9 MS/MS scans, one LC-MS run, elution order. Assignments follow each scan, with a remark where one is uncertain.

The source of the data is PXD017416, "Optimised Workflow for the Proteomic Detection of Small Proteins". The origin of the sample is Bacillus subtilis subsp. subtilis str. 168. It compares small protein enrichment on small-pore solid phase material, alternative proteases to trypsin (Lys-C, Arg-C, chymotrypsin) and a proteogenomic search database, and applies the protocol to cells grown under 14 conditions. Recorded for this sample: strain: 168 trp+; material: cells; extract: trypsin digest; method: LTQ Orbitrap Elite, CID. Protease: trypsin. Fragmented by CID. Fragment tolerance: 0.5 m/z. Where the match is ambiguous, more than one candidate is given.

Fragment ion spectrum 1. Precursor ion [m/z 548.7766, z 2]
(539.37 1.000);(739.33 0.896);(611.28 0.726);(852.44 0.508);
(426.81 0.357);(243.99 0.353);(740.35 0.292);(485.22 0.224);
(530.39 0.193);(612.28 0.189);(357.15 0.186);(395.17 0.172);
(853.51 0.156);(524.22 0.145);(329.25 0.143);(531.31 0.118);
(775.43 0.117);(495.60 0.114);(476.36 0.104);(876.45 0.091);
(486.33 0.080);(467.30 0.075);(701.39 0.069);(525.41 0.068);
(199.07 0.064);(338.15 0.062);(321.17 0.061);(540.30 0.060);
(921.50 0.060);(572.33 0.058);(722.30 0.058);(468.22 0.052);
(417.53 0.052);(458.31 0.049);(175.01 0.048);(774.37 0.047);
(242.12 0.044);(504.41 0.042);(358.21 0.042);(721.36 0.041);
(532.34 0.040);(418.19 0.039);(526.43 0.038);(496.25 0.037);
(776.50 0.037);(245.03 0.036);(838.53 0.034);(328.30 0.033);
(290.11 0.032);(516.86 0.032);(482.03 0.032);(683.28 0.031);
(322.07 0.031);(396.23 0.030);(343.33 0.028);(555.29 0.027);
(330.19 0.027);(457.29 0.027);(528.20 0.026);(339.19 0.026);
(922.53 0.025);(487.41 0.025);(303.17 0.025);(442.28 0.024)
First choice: SGVIQSEGYR via the M+1 peak (99%)
Labelled peaks: y(1) 175.01, b(3) 243.99, y(2)-NH3 321.17, a(4) 329.25, y(2) 338.15, b(4) 357.15, b(4) isotope 358.21, y(3) 395.17, y(3) isotope 396.23, y(7)²⁺ 426.81, a(5) 457.29, y(8)²⁺ 476.36, b(5) 485.22, b(5) isotope 486.33, y(4) 524.22, y(4) isotope 525.41, p-H2O²⁺ 539.37, b(6)-NH3 555.29, b(6) 572.33, y(5) 611.28, y(5) isotope 612.28, b(7)-H2O 683.28, b(7) 701.39, y(6)-H2O 721.36, y(6)-NH3 722.30, y(6) 739.33, y(7) 852.44, y(7) isotope 853.51, b(9) 921.50, b(9) isotope 922.53

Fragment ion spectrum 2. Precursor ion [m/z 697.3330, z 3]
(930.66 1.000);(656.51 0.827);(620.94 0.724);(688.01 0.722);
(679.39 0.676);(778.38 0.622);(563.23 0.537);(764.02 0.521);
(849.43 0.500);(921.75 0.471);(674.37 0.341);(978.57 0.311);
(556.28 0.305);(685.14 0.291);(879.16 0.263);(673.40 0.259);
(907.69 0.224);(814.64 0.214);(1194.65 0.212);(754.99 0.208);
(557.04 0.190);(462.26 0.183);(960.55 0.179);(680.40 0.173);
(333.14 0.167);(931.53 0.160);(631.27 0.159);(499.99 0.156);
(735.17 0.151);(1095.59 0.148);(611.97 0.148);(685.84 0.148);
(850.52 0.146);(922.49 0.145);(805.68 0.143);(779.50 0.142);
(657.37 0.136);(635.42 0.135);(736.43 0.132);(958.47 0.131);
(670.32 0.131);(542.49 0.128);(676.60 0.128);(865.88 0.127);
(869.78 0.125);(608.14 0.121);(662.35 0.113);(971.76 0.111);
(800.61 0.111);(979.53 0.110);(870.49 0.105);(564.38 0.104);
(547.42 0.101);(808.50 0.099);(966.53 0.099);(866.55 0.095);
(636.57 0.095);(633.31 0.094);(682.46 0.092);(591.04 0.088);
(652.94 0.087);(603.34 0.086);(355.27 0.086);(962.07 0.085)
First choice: TKEMLEHELEASQTEGTR via the M+1 peak (99%)
Labelled peaks: y(3) 333.14, y(4) 462.26, b(8)²⁺ 499.99, b(9)-H2O²⁺ 547.42, b(9)²⁺ 556.28, y(5) 563.23, y(5) isotope 564.38, b(5) 603.34, b(10)-H2O²⁺ 611.97, b(10)²⁺ or y(16)³⁺ 620.94, b(11)²⁺ 656.51, y(6)-NH3 674.37, y(12)²⁺ 679.39, b(13)-H2O²⁺ 754.99, b(13)²⁺ 764.02, y(7) 778.38, y(7) isotope 779.50, y(14)²⁺ 800.61, b(14)²⁺ 814.64, y(8) 849.43, y(8) isotope 850.52, y(15)²⁺ 865.88, b(15)²⁺ 879.16, b(16)²⁺ 907.69, y(16)²⁺ 930.66, y(9) 978.57, y(9) isotope 979.53

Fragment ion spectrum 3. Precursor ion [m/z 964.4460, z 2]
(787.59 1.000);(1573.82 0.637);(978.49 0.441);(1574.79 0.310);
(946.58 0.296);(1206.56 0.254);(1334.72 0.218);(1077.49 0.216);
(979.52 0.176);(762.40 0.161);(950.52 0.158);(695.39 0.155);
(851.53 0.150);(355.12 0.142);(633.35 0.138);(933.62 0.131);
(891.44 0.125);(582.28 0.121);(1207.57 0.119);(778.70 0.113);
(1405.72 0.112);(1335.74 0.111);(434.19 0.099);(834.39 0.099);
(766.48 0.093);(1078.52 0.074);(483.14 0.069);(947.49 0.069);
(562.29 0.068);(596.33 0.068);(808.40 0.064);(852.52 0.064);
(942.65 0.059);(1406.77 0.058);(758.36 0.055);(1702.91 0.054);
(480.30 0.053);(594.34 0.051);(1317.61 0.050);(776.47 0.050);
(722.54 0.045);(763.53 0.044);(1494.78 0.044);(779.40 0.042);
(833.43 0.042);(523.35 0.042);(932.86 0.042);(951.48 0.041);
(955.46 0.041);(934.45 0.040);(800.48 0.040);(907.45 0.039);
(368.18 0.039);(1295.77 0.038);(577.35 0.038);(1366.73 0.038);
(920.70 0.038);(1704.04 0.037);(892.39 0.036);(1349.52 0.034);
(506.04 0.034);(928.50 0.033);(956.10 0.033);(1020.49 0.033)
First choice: [+26.0157]-QAEPAAQEVSEEAQSEAK (85%); alternatively something else (15%)
Labelled peaks: b(3) 355.12, b(4)-H2O or y(4) 434.19, b(5) 523.35, y(5) 562.29, b(6)-NH3 577.35, b(6) 594.34, y(6) 633.35, y(7) 762.40, y(7) isotope 763.53, y(15)²⁺ 787.59, b(8)-H2O 833.43, b(8)-NH3 834.39, b(8) 851.53, b(8) isotope 852.52, y(8) 891.44, y(8) isotope 892.39, b(9) 950.52, b(9) isotope 951.48, p-H2O²⁺ 955.46, y(9) 978.49, y(9) isotope 979.52, b(10)-NH3 1020.49, y(10) 1077.49, y(10) isotope 1078.52, y(11) 1206.56, y(11) isotope 1207.57, y(12)-NH3 1317.61, y(12) 1334.72, y(12) isotope 1335.74, b(13) 1366.73, y(13) 1405.72, y(13) isotope 1406.77, b(14) 1494.78, y(15) 1573.82, y(15) isotope 1574.79, y(16) 1702.91, y(16) isotope 1704.04

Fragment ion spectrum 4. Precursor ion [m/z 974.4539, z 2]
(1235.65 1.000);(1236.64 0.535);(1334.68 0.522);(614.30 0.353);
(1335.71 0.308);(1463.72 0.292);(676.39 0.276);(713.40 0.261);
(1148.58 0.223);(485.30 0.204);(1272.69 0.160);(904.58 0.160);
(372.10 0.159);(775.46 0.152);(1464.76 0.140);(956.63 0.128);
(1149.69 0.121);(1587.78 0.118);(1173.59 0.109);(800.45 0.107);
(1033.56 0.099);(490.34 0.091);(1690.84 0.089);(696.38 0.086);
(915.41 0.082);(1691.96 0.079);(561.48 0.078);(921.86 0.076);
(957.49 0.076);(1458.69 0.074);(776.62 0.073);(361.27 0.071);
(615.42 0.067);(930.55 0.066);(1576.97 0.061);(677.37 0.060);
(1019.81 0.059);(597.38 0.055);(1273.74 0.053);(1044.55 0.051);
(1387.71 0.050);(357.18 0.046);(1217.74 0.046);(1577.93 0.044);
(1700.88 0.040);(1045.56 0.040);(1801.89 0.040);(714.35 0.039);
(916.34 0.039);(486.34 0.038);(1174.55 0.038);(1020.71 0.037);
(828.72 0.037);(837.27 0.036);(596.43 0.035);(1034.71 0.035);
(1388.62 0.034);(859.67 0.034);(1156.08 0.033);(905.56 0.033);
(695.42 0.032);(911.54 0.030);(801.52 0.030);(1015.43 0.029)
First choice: [+57.0215]-AENLEVSDEEVDAELTK (70%); alternatively something else (30%)
Labelled peaks: y(3) 361.27, b(3) 372.10, b(4) 485.30, b(4) isotope 486.34, y(4) 490.34, y(5) 561.48, b(5)-H2O 596.43, b(5)-NH3 597.38, b(5) 614.30, b(5) isotope 615.42, y(6) 676.39, y(6) isotope 677.37, b(6)-H2O 695.42, b(6)-NH3 696.38, b(6) 713.40, b(6) isotope 714.35, y(7) 775.46, y(7) isotope 776.62, b(7) 800.45, b(7) isotope 801.52, y(8) 904.58, y(8) isotope 905.56, b(8) 915.41, b(8) isotope 916.34, y(9) 1033.56, y(9) isotope 1034.71, b(9) 1044.55, b(9) isotope 1045.56, y(10) 1148.58, y(10) isotope 1149.69, b(10) 1173.59, b(10) isotope 1174.55, y(11)-H2O 1217.74, y(11) 1235.65, y(11) isotope 1236.64, b(11) 1272.69, b(11) isotope 1273.74, y(12) 1334.68, y(12) isotope 1335.71, b(12) 1387.71, b(12) isotope 1388.62, b(13) 1458.69, y(13) 1463.72, y(13) isotope 1464.76, b(14) 1587.78, y(15) 1690.84, y(15) isotope 1691.96, b(15) 1700.88

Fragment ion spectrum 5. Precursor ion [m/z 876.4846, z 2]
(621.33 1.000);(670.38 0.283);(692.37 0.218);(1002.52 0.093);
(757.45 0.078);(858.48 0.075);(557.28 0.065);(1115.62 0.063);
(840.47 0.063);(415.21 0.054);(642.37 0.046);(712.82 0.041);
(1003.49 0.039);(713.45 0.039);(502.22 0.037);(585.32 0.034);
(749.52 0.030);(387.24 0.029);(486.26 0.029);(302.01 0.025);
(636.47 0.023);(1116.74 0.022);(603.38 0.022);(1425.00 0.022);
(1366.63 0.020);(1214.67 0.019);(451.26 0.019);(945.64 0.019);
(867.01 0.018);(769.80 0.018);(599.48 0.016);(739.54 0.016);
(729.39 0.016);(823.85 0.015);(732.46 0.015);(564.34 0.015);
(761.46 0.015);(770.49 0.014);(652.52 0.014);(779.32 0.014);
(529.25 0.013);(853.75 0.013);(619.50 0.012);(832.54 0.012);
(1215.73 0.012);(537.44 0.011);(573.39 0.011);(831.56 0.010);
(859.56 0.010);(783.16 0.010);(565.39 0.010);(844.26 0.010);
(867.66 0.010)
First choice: VLNPIVIGNENEIQAK via the M+1 peak (70%); alternatively something else (30%)
Labelled peaks: b(6) 636.47, y(13)²⁺ 712.82, b(7) 749.52, y(9) 1002.52, y(9) isotope 1003.49, y(10) 1115.62, y(10) isotope 1116.74

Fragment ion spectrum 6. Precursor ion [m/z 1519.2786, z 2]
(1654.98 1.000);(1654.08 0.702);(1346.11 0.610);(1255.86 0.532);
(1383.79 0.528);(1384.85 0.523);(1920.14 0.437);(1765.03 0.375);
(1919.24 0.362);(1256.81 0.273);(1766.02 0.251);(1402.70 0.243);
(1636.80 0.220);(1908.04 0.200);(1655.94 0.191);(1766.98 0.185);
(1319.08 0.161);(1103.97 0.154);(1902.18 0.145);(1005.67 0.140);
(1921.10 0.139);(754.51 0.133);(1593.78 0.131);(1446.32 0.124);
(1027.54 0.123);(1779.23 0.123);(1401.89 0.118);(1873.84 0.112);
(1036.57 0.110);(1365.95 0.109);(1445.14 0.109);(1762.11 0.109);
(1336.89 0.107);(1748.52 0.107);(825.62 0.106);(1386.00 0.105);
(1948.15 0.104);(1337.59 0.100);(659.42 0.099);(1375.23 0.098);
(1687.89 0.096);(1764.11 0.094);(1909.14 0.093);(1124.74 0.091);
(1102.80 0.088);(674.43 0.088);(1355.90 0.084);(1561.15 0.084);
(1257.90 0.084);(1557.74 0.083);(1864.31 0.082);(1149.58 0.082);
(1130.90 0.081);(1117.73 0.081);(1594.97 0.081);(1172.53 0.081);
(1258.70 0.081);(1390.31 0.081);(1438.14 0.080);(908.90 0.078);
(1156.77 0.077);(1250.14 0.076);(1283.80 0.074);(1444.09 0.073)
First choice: YALPNSEVMIHQPLGGAQ[+0.9840]GQATEIEIAAK (55%); alternatively YALPNSEVMIHQPLGGAQGQATEIEIAAK via the M+1 peak (30%); alternatively something else (15%)
Deamidation and a 13C precursor both add about 1 Da.
Labelled peaks, taking the likeliest candidate: b(9) 1005.67, y(11) 1130.90, b(11) 1255.86, b(11) isotope 1256.81, y(26)²⁺ 1346.11, a(12) 1355.90, b(12)-H2O 1365.95, b(12) 1383.79, b(12) isotope 1384.85, y(16) 1557.74, b(14) 1593.78, b(14) isotope 1594.97, y(17) 1654.98, y(17) isotope 1655.94, b(17)-NH3 1762.11, b(18) 1908.04, b(18) isotope 1909.14, b(19)-NH3 1948.15

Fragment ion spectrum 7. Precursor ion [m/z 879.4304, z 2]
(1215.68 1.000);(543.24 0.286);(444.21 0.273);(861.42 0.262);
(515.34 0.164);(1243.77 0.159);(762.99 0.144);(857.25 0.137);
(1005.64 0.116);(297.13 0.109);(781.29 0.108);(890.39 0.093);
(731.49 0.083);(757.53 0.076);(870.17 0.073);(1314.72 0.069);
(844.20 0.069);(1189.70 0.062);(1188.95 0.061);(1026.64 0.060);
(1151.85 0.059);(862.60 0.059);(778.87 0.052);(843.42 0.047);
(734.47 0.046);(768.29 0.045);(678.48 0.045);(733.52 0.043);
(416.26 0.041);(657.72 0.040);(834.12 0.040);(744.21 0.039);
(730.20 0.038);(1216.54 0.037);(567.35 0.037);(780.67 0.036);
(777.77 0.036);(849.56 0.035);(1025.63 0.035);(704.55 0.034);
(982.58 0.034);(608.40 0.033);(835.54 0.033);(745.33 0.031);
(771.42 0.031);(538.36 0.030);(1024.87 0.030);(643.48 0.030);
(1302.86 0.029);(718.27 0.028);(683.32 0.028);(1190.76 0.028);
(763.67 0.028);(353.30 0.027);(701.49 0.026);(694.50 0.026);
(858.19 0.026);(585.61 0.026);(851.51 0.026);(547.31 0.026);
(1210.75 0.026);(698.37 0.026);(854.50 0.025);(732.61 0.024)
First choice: [+26.0157]-AGAAFVPIDPDYPDQR (40%); alternatively something else (60%)
Labelled peaks: b(4) 297.13, a(5) 416.26, b(5) 444.21, y(4) 515.34, b(6) 543.24, y(10)²⁺ 608.40, y(5) 678.48, y(12)²⁺ 731.49, y(7) 890.39, y(8) 1005.64, y(10) 1215.68, y(10) isotope 1216.54, b(12) 1243.77, y(11) 1314.72

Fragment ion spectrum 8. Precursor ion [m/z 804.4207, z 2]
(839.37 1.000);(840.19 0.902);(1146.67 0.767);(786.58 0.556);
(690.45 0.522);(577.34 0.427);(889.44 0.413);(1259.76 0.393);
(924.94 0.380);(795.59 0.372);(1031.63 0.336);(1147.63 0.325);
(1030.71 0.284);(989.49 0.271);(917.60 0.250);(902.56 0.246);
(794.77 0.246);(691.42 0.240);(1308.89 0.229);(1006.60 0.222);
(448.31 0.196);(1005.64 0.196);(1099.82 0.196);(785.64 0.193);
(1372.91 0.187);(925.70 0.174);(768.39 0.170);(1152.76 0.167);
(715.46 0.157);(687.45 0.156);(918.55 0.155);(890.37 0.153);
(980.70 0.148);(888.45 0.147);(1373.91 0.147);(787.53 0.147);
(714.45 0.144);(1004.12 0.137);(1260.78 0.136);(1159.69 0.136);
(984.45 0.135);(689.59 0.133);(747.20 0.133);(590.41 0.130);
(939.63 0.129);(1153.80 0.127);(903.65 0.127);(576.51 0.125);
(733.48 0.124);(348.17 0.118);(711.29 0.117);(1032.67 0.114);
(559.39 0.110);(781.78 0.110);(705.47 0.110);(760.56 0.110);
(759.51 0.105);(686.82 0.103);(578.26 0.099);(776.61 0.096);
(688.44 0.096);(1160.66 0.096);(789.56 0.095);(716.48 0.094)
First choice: YALIDEVILEEDGK via the M+1 peak (90%)
Labelled peaks: b(3) 348.17, y(4) 448.31, y(5)-H2O or b(5)-NH3 559.39, b(5) 576.51, y(5) 577.34, y(5) isotope 578.26, b(6)-H2O 687.45, y(6) 690.45, y(6) isotope 691.42, b(6) 705.47, b(7)-H2O or y(7)-NH3 786.58, y(8) 902.56, y(8) isotope 903.65, b(8) 917.60, b(8) isotope 918.55, b(9) 1030.71, y(9) 1031.63, y(9) isotope 1032.67, y(10) 1146.67, y(10) isotope 1147.63, b(10) 1159.69, b(10) isotope 1160.66, y(11) 1259.76, y(11) isotope 1260.78, y(12) 1372.91, y(12) isotope 1373.91

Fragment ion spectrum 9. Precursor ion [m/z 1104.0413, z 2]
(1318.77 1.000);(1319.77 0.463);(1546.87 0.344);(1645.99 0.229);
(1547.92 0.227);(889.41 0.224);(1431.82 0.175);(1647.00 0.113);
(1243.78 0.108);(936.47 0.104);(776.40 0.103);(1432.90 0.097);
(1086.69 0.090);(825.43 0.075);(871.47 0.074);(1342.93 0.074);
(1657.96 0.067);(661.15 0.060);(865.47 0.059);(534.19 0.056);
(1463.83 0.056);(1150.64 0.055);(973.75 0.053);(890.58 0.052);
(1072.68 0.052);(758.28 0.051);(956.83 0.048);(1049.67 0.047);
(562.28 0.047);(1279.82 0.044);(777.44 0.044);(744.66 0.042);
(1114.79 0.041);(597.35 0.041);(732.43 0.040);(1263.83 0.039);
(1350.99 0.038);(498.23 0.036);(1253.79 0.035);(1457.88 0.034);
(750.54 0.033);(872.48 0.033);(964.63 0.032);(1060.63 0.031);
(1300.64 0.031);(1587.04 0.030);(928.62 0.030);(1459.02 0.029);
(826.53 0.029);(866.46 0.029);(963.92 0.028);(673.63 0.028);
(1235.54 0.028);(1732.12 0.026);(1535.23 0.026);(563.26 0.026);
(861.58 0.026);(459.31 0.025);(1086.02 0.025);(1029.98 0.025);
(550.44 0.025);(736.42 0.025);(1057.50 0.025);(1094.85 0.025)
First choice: M[+15.9949]EN[+0.9840]GIVDLPATLAEALEEFK (85%); alternatively something else (15%)
Labelled peaks: b(5) 562.28, y(6) 736.42, b(7)-H2O 758.28, b(7) 776.40, b(7) isotope 777.44, a(8) 861.58, y(7) 865.47, y(7) isotope 866.46, b(8)-H2O 871.47, b(8) 889.41, b(8) isotope 890.58, y(8) 936.47, y(9) 1049.67, b(10) 1057.50, y(10) 1150.64, b(12)-H2O 1253.79, y(12)-H2O 1300.64, y(12) 1318.77, y(12) isotope 1319.77, y(13) 1431.82, y(13) isotope 1432.90, y(14) 1546.87, y(14) isotope 1547.92, y(15) 1645.99, y(15) isotope 1647.00